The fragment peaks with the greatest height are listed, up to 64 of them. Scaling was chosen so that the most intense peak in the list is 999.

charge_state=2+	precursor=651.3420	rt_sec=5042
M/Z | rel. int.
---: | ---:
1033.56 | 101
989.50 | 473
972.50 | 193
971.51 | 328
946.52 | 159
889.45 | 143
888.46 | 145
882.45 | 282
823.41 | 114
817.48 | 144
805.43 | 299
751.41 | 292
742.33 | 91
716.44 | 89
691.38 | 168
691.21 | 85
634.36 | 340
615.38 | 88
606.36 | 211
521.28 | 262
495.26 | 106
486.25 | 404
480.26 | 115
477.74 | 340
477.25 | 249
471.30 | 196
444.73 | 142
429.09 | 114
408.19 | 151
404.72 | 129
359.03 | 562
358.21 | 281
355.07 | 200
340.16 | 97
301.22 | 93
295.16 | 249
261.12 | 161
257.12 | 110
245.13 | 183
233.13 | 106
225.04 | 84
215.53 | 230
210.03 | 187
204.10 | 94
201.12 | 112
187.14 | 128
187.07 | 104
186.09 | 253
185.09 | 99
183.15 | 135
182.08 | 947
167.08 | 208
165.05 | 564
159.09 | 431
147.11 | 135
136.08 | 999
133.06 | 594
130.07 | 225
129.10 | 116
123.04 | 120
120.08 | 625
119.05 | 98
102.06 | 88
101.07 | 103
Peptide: YPFLLGNTTIY
Confidence: 0.99
Modified residues: none; Chemical formula: C64H92N12O17; Monoisotopic mass: 1300.6703 Da; Backbone bonds with an ion: 8 of 10; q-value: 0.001; Source protein: Putative outer membrane protein (PBR_2909, D8DT46); Residues: 61-71; Species: Segatella baroniae; Measured neutral mass: 1300.669 Da; Specificity: one end was not made by the enzyme; Residues whose order the peaks leave open: Y1-P2
Annotated peaks:
- 120.08: imm(F)
- 136.08: imm(Y)
- 182.08: y1
- 233.13: a2
- 261.12: b2
- 295.16: y2
- 358.21: int. PFL
- 408.19: b3
- 471.30: int. PFLL
- 521.28: b4
- 606.36: a5
- 634.36: b5
- 691.38: b6
- 805.43: b7
- 888.46: b8-H2O
- 889.45: b8-NH3
- 989.50: b9-H2O

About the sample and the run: Derived from Segatella baroniae B14. Recorded for this sample: strain: B14; material: cells; medium: M2-B. The proteins underwent trypsin digestion. Instrument and fragmentation method: Q Exactive HF, HCD.